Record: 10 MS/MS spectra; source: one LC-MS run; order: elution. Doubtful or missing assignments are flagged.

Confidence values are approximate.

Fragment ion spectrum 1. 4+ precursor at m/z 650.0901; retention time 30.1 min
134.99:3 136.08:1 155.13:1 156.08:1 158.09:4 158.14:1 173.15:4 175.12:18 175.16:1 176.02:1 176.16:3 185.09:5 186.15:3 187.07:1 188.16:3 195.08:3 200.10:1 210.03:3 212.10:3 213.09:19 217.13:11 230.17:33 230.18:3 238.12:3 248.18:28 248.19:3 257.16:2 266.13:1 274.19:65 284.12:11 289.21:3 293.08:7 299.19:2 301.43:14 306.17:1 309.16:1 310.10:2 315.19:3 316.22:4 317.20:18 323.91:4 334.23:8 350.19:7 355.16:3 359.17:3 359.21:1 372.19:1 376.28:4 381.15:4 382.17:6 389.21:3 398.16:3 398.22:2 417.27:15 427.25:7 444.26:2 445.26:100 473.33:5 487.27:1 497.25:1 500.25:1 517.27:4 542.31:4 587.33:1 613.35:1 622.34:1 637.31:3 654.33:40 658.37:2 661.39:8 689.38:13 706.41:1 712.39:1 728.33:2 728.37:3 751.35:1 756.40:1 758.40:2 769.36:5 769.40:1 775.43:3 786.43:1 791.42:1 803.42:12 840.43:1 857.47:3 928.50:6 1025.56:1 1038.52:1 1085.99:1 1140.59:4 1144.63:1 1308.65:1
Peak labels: b2 (445.26), y2 (274.19), y5 (654.33), intact tag (230.17), internal PD (213.09), y1 (175.12), b1 (317.20), a2 (417.27), b4 (689.38), b5 (803.42), internal PDA (284.12), a4 (661.39), b2-H2O (427.25), internal PD-CO (185.09), y6 (769.36), b3 (542.31), y1-NH3 (158.09), y4 (517.27), internal N(deam)HQ (381.15), internal NPDA (398.16), a5 (775.43), y5-NH3 (637.31), internal PDAA (355.16), internal NP (212.10), internal PFN (359.17), y3 (389.21), a1 (289.21), y2-NH3 (257.16), internal ANK(tmt)N(deam) (658.37), internal NK(tmt)N(deam) (587.33), y3-NH3 (372.19), internal AQ (200.10), internal HQ (266.13), y6-H2O (751.35), y4-NH3 (500.25), internal DA (187.07), y13-NH3²⁺ (840.43), y12²⁺ (791.42)
Rank 1: (tmt)-SQPFNPDAAQANK(tmt)N(deam)HQDVR picked at isotope +1 (confidence 0.90)

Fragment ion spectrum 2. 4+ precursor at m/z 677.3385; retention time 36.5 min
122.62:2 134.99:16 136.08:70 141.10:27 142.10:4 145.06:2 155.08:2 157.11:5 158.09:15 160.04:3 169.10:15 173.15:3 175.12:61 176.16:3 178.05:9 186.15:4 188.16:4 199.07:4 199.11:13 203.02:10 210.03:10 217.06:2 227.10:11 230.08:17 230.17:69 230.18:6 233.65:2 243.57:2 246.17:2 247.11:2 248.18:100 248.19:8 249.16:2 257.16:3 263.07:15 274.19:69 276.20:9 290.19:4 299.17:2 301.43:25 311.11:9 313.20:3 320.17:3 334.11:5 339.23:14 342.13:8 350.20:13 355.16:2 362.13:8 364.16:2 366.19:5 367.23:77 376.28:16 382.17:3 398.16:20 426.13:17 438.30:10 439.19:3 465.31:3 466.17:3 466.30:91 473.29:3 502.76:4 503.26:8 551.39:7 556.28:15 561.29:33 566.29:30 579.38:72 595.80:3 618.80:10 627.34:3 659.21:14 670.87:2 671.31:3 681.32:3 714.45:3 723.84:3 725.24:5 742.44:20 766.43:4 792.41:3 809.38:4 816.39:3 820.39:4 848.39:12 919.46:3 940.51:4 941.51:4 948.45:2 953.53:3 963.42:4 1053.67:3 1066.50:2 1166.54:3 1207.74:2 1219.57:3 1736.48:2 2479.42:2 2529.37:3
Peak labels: b2 (466.30), b1 (367.23), b3 (579.38), imm Y (136.08), intact tag (230.17), y2 (274.19), y1 (175.12), y9²⁺ (561.29), y4 (566.29), internal AP-CO (141.10), b4 (742.44), internal YM(ox)D (426.13), internal AP (169.10), internal M(ox)D (263.07), y1-NH3 (158.09), a1 (339.23), internal PE-CO (199.11), internal PE (227.10), y10²⁺ (618.80), a2 (438.30), internal YM(ox) (311.11), internal PEN(deam) (342.13), b6²⁺ isotope (503.26), a3 (551.39), y1-H2O (157.11), internal M(ox)DA (334.11), b6-CH4SO isotope (941.51), b6-CH4SO (940.51), b6²⁺ (502.76), y6 (809.38), b3²⁺ (290.19), y2-NH3 (257.16), y5 (681.32), a4 (714.45), y10-NH3 (1219.57), internal GVR (313.20), internal DAPA (355.16), y7-NH3 (948.45), b2²⁺ (233.65)
Rank 1: (tmt)-HVIYM(ox)DAPAPEN(deam)GVRQDYEVR picked at isotope +1 (confidence 0.90)

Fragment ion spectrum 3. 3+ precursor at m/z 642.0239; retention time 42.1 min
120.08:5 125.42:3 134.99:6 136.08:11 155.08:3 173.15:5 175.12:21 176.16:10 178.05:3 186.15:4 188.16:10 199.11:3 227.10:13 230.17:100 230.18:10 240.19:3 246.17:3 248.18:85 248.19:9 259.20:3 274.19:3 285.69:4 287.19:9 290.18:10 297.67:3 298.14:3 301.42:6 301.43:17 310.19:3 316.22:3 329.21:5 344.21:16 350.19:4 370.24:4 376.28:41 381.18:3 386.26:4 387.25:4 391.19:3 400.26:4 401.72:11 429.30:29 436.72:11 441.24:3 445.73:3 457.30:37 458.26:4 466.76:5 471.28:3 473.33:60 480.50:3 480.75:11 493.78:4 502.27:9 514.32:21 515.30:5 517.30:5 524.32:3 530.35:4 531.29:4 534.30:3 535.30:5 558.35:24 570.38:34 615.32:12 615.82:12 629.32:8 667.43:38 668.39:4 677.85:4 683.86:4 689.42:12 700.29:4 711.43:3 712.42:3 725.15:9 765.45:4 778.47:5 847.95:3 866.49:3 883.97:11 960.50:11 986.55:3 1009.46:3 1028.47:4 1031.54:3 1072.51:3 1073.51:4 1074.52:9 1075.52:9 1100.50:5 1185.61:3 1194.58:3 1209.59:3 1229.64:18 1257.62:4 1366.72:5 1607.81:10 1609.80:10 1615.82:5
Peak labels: intact tag (230.17), y2 (473.33), y1 (376.28), y4 (667.43), b3 (457.30), y3 (570.38), a3 (429.30), b4 (558.35), a11 (1229.64), b2 (344.21), b8 (960.50), b1 (287.19), y5-H2O (778.47), y11 (1366.72), a4 (530.35), y11²⁺ (683.86), b11 (1257.62), y3²⁺ (285.69), b6 (712.42), internal APE (298.14), a1 (259.20), b9 (1031.54), a2 (316.22)
Rank 1: (tmt)-GGITPGPEAPEPPPK(tmt) with a sodium ion in place of a proton (+21.982 Da) (unlocalised) (confidence 0.90)

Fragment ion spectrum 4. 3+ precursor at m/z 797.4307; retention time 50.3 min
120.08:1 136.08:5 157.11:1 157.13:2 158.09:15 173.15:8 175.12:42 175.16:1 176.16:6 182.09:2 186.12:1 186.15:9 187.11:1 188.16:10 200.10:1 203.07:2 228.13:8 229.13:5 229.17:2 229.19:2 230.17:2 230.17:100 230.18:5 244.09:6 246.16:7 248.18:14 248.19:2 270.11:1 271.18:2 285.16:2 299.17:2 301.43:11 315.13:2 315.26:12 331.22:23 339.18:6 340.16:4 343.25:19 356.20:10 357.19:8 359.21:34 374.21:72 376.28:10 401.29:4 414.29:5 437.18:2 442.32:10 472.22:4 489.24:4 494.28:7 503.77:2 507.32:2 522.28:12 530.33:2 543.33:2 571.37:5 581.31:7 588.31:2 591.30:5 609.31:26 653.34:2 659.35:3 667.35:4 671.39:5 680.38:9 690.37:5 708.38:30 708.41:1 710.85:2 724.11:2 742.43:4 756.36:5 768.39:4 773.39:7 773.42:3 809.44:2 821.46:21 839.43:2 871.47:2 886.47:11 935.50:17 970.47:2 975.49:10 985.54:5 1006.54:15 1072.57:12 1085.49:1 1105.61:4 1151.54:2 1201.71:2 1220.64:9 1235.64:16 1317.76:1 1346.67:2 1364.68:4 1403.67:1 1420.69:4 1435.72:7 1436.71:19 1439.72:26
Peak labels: intact tag (230.17), y1 (175.12), b1 (343.25), y1-NH3 (158.09), a1 (315.26), b7 (975.49), b2 (442.32), b3 (571.37), y3 (401.29), b5 (773.42), y2-NH3 (271.18), y8 (1201.71), y4 (530.33), y10²⁺ (708.41), y1-H2O (157.11)
Rank 1: (tmt)-LVESDSDVN(deam)ANK(tmt)EELLR (confidence 0.80)

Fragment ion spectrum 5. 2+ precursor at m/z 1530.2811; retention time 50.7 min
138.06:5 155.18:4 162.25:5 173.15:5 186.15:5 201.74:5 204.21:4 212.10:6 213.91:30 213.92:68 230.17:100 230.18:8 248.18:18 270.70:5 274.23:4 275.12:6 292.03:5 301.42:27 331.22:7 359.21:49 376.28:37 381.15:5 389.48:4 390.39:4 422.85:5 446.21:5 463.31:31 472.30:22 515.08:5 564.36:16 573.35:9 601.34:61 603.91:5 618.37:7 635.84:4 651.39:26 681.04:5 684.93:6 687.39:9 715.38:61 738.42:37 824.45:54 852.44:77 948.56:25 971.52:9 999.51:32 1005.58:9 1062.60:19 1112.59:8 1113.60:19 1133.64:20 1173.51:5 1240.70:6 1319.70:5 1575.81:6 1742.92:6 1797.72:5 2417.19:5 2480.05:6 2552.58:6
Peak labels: intact tag (230.17), b5 (852.44), b3 (601.34), b4 (715.38), a5 (824.45), b1 (359.21), y5 (738.42), y1 (376.28), b6 (999.51), y2 (463.31), y4 (651.39), y7 (948.56), b2 (472.30), y10 (1133.64), b7 isotope (1113.60), y9 (1062.60), y3 (564.36), a6 (971.52), y8 (1005.58), a3 (573.35), a4 (687.39), b7 (1112.59), a1 (331.22), y15 (1575.81), internal GGP (212.10), y12 (1319.70), internal ENH (381.15)
Rank 1: (tmt)-ELENHFLGGGEAGAQGEAGGPLSSTSK(tmt) picked at isotope +1 (confidence 0.99)

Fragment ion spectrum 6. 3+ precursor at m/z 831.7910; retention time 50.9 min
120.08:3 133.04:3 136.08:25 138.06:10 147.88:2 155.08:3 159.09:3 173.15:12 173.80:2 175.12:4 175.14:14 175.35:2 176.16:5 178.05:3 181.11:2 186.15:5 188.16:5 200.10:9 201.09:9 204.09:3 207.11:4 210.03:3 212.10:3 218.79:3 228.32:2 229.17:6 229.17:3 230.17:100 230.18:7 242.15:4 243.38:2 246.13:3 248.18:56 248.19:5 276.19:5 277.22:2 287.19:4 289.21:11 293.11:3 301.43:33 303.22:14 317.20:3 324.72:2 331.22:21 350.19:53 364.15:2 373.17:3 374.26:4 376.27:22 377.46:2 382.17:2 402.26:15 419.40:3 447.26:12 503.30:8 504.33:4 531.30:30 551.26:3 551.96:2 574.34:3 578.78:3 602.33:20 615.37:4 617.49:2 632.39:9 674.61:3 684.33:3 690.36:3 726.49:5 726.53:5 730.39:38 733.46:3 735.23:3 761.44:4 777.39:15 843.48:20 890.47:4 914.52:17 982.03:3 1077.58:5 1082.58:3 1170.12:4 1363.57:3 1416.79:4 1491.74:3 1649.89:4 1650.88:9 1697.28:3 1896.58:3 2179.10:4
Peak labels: intact tag (230.17), b5 (730.39), b3 (531.30), imm Y (136.08), y1 (376.27), b1 (331.22), b6 (843.48), b4 (602.33), b7 (914.52), b2 (402.26), a1 (303.22), y3 (632.39), a3 (503.30), b8 (1077.58), y12 (1649.89), y4 (761.44), y2 (504.33), a2 (374.26), y3-NH3 (615.37), a4 (574.34), internal AYE (364.15)
Rank 1: (tmt)-TAEAQLAYELQGAREQQK(tmt) picked at isotope +1 (confidence 0.98)

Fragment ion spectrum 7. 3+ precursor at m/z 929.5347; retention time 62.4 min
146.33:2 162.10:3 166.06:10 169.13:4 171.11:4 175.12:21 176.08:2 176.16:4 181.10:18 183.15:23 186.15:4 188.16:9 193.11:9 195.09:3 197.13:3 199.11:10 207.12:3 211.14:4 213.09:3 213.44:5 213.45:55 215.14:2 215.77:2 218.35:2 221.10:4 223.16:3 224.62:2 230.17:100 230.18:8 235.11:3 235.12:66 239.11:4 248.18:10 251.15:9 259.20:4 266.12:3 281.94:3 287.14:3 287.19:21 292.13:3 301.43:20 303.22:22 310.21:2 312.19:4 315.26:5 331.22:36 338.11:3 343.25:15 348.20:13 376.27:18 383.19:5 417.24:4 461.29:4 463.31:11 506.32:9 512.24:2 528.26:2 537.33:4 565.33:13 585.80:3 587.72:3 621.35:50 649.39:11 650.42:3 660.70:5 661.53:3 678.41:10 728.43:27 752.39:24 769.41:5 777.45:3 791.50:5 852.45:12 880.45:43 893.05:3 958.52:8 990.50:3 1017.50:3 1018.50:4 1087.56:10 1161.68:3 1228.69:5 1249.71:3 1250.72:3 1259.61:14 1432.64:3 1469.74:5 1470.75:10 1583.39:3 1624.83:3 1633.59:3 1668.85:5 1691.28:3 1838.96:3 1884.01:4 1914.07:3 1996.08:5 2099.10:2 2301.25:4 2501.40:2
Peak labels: intact tag (230.17), b1 (331.22), a1 (303.22), y1 (376.27), b3 (565.33), y3 (649.39), y2 (463.31), b4 (678.41), b5 (791.50), a3 (537.33), y8 isotope (1250.72), y8 (1249.71), a4 (650.42), y4 (777.45), y2-H2O²⁺ (223.16)
Rank 1: (tmt)-TPHLILSSSSQRPVIYQWSK(tmt) picked at isotope +1 (confidence 0.85)

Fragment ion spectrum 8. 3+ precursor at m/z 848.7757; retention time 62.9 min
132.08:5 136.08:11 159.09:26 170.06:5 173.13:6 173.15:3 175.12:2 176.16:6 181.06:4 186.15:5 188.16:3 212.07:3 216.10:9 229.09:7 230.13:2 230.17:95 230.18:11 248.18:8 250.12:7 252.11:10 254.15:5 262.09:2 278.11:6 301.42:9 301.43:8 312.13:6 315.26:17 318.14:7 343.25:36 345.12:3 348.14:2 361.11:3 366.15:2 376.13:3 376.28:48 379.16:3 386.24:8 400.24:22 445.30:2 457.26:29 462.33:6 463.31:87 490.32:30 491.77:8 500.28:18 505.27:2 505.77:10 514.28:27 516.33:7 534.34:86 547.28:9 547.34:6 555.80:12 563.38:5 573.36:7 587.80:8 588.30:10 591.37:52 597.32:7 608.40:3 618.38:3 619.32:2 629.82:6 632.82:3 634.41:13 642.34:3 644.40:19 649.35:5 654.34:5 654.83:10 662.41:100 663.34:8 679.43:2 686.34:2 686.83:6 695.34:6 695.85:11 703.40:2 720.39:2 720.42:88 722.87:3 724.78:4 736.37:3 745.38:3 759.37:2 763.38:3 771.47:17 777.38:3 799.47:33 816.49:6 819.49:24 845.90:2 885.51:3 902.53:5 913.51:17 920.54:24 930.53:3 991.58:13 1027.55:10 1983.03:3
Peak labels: b4 (662.41), intact tag (230.17), y4 (720.42), y2 (463.31), y3 (534.34), b3 (591.37), y1 (376.28), b1 (343.25), b5 (799.47), b2 (490.32), b6²⁺ (457.26), b7²⁺ (514.28), imm W (159.09), y6 (920.54), y5 (819.49), b5²⁺ (400.24), b4-H2O (644.40), a1 (315.26), b6 (913.51), a5 (771.47), a4 (634.41), y7 (991.58), b10²⁺ isotope (695.85), imm Y (136.08), b7 (1027.55), b7-NH3²⁺ (505.77), internal HN (252.11), b8²⁺ isotope (588.30), internal TN (216.10), b8²⁺ (587.80), internal NN (229.09), b3-H2O (573.36), internal NY-CO (250.12), y3-H2O (516.33), b10²⁺ (695.34), internal NY (278.11), a2 (462.33), b10-NH3²⁺ (686.83), y6-H2O (902.53), a3 (563.38), internal TNY (379.16), internal NNM(ox) (376.13), a6 (885.51), y2-H2O (445.30), internal NM(ox) (262.09), internal HNN (366.15), b10-H2O²⁺ (686.34), y4-NH3 (703.40), b7-H2O²⁺ (505.27)
Rank 1: (tmt)-LFTAHNNM(ox)TNYATVWASK(tmt) picked at isotope +1 (confidence 0.80); or (tmt)-LFTAHNNM(ox)TN(deam)YATVWASK(tmt) (confidence 0.05)

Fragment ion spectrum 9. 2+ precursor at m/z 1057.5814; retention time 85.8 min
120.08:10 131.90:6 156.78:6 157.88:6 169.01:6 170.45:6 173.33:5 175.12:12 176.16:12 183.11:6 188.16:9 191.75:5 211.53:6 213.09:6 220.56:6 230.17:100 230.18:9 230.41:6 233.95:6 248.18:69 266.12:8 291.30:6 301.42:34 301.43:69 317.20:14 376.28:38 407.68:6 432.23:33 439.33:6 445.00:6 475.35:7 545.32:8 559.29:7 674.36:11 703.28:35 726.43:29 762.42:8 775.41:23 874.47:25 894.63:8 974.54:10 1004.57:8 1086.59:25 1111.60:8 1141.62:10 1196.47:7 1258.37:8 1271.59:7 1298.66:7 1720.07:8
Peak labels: intact tag (230.17), y1 (376.28), b2 (432.23), b6 (874.47), b5 (775.41), b1 (317.20), b4 (674.36), y4 (762.42), b3 (545.32)
Rank 1: (tmt)-SDLETVVHQLEQEK(tmt) picked at isotope +1 (confidence 0.85); or (tmt)-SDLETVVHQ(deam)LEQEK(tmt) (confidence 0.10)

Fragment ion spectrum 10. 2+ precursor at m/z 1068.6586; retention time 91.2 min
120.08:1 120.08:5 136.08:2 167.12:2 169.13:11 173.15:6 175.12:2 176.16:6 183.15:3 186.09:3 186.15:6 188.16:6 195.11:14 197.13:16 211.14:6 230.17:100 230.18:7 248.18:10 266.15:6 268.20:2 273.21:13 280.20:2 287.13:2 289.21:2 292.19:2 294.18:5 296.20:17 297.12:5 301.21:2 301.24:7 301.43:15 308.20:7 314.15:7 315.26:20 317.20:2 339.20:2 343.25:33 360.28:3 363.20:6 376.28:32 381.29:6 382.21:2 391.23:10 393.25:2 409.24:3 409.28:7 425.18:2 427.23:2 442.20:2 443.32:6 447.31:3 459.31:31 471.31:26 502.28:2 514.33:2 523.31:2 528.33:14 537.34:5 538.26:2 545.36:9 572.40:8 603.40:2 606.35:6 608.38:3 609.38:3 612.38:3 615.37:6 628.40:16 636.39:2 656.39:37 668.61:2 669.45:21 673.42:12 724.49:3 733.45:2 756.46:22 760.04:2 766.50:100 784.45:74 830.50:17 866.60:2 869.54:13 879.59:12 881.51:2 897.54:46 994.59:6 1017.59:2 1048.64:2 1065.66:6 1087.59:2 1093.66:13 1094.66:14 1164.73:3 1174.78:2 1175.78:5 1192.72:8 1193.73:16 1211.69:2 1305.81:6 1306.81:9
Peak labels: intact tag (230.17), y5-CH4SO (766.50), b5 (784.45), b6 (897.54), b4 (656.39), b1 (343.25), y1 (376.28), y2-CH4SO (459.31), b2 (471.31), a5 (756.46), y4-CH4SO (669.45), a1 (315.26), y5 (830.50), internal PVV (296.20), a4 (628.40), b9 isotope (1193.73), b8 isotope (1094.66), b3 (528.33), b8 (1093.66), a6 (869.54), y6-CH4SO (879.59), b10 isotope (1306.81), b9 (1192.72), y3-CH4SO (572.40), internal LPP (308.20), internal LPVV (409.28), internal QGQ (314.15), b10 (1305.81), a2 (443.32), b7 (994.59), a8 (1065.66), y9-CH4SO isotope (1175.78), a9 (1164.73), y9-CH4SO (1174.78), y4 (733.45), y2 (523.31), internal QGQQ (442.20), y3 (636.39), internal QLP (339.20), internal GQQL (427.23)
Rank 1: (tmt)-LQGQQLPVVLPPIM(ox)K(tmt) picked at isotope +1 (confidence 0.99)

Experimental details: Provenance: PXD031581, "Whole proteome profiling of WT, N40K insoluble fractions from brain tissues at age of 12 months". Taxon: Mus musculus. Recorded for this sample: run type: fraction series; material: hippocampus; time: 12 months of age; extract: RIPA-insoluble fraction (8 M urea, 2% SDS); tmt mix: wild type and N40K transgenic; fraction: 36. Digestion: trypsin. Instrument: Q Exactive HF, HCD.